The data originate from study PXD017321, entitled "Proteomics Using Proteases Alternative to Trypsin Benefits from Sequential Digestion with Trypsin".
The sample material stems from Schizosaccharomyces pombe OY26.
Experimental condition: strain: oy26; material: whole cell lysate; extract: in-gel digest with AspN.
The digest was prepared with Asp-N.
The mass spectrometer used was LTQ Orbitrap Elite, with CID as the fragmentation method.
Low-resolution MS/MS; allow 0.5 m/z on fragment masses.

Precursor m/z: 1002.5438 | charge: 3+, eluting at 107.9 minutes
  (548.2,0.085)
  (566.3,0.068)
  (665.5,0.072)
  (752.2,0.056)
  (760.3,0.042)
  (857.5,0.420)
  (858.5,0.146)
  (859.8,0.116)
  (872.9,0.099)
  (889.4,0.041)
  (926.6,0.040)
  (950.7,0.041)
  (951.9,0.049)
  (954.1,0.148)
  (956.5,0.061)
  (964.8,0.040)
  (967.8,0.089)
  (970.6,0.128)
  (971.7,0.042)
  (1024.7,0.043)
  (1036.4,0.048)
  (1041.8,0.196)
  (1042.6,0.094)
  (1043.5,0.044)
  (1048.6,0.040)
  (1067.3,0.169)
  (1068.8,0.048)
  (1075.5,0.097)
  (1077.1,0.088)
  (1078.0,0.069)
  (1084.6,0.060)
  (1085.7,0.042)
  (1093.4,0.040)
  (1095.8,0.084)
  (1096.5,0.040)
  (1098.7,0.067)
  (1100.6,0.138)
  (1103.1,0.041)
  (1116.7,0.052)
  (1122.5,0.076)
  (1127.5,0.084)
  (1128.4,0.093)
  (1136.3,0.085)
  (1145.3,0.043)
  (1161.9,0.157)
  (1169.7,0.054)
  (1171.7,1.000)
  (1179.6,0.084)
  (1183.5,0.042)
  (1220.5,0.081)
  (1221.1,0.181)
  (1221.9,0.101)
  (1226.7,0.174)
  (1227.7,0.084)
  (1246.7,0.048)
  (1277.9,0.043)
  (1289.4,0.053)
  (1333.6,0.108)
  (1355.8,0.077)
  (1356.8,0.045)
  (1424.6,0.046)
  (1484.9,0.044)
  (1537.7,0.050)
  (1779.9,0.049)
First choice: [Acetyl]-DALSHVSTGGGASLELLEGKALPGVVALSSK, probability 0.70
Observed mass: 3004.610 Da
Ion assignments: 548.2 b5-H2O or b12++, 566.3 b5, 665.5 b6, 857.5 y9, 858.5 y9 M+1, 859.8 y27+++, 954.1 b30+++, 970.6 y10, 971.7 y10 M+1, 1041.8 y11, 1042.6 y11 M+1, 1048.6 y22++, 1075.5 b22++, 1077.1 y23++, 1127.5 y24++, 1169.7 y12, 1221.1 y26++, 1226.7 y13, 1227.7 y13 M+1, 1277.9 b27-H2O++, 1289.4 y27++, 1355.8 y14, 1356.8 y14 M+1, 1424.6 b15, 1537.7 b16, 1779.9 b18